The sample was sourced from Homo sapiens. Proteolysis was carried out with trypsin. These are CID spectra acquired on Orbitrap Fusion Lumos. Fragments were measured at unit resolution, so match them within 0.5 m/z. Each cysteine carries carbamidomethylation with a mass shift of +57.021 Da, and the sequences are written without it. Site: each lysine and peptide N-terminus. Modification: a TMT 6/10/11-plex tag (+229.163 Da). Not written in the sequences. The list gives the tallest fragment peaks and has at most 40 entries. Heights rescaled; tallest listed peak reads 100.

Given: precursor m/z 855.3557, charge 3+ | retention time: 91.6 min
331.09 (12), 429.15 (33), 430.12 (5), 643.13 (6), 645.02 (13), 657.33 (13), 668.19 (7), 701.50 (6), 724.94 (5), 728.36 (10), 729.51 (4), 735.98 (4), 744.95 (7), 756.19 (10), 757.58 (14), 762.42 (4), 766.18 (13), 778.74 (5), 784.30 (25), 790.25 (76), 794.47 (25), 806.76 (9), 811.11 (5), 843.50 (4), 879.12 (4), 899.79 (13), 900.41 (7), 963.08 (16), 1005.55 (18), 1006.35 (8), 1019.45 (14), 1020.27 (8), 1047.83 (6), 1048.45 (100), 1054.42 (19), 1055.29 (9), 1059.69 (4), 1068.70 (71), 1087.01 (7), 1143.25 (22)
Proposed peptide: NSLLAGGDDDTMS[+79.9663]VIS[+79.9663]GISS[+79.9663]R
Estimated probability: 25%
Other contenders: NSLLAGGDDDTMS[+79.9663]VIS[+79.9663]GIS[+79.9663]SR [15%]; NSLLAGGDDDT[+79.9663]MSVIS[+79.9663]GISS[+79.9663]R [10%]; NSLLAGGDDDTMS[+79.9663]VISGIS[+79.9663]S[+79.9663]R [10%]
Localization is not certain.
Precursor neutral mass: 2563.045 Da
Peak labels (first sequence):
| m/z | ion |
|---|---|
| 429.15 | y3 |
| 766.18 | y6 |
| 879.12 | y7 |
| 657.33 | b4 |
| 728.36 | b5 |
| 645.02 | b11 2+ |
| 843.50 | b14 2+ |
| 899.79 | b15 2+ |
| 1068.70 | b18 2+ |
| 331.09 | y3-H3PO4 |
| 668.19 | y6-H3PO4 |
| 1054.42 | b9-H2O |
| 701.50 | b12-H2O 2+ |
| 744.95 | b13-H3PO4 2+ |
| 963.08 | b17-H3PO4 2+ |
| 1019.45 | b18-H3PO4 2+ |
| 430.12 | y3 iso1 |
| 729.51 | b5 iso1 |
| 1055.29 | b9-H2O iso1 |